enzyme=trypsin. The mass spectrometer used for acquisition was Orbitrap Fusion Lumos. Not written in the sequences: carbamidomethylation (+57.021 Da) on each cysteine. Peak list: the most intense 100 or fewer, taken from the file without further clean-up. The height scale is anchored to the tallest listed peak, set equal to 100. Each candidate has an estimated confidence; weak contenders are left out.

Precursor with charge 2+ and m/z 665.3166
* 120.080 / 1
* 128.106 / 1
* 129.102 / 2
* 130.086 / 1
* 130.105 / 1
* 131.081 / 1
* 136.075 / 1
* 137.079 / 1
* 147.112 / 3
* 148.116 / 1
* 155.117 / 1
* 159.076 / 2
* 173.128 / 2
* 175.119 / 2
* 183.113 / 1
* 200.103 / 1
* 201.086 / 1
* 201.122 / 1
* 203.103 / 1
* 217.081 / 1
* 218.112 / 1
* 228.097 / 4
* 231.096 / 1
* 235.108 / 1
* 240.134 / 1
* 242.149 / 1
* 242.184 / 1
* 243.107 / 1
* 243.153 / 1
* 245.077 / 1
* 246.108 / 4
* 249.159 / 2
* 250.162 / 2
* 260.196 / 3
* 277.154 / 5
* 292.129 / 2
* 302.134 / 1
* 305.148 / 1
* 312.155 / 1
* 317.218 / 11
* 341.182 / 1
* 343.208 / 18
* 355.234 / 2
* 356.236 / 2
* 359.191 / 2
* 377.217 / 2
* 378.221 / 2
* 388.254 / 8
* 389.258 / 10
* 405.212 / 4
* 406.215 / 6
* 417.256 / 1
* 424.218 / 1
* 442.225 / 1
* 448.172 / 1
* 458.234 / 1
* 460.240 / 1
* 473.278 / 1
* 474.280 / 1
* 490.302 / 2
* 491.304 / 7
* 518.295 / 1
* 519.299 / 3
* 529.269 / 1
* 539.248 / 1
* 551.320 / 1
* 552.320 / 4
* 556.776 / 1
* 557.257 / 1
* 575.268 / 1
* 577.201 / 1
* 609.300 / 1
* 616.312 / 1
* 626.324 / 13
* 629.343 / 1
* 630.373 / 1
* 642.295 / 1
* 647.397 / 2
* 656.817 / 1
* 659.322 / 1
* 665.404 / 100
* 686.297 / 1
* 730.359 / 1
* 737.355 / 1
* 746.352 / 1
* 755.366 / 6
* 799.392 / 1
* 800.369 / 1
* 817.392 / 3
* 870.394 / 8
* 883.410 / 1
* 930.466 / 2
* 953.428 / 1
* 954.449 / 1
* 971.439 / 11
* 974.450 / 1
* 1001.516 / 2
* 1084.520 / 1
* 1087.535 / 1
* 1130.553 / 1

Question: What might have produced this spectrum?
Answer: TGSLTDEPADPAR (secure, 99%)

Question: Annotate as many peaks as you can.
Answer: 131.081 = a2, 159.076 = b2, 175.119 = y1, 218.112 = a3, 228.097 = b3-H2O, 246.108 = b3, 341.182 = b4-H2O, 343.208 = y3, 359.191 = b4, 442.225 = b5-H2O, 458.234 = y4, 460.240 = b5, 529.269 = y5, 557.257 = b6-H2O, 575.268 = b6, 609.300 = y6-NH3, 626.324 = y6, 686.297 = b7-H2O, 737.355 = y7-H2O, 755.366 = y7, 870.394 = y8, 953.428 = y9-H2O, 971.439 = y9, 1084.520 = y10
Probably mixed in: VTEALSANFNHK/2 at m/z 665.84, with 147.112 = y1, 201.122 = b2, 659.322 = y5, 730.359 = y6, 817.392 = y7, 1001.516 = y9, 1130.553 = y10